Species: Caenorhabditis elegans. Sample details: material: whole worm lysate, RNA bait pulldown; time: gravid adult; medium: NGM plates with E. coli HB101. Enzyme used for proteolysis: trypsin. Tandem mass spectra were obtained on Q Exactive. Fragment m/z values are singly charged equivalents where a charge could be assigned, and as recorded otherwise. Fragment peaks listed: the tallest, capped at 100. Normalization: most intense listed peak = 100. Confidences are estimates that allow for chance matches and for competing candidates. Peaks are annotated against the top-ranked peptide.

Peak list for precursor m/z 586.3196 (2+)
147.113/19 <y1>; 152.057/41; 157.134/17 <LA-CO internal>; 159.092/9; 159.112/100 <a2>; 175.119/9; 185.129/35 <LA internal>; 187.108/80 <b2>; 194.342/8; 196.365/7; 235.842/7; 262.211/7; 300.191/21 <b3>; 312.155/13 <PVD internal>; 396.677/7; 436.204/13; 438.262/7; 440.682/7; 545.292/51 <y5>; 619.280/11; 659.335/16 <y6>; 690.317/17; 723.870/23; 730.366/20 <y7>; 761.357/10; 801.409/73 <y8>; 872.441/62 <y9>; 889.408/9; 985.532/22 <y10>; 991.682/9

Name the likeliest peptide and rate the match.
{"SVLAAANPVDSK": "high"}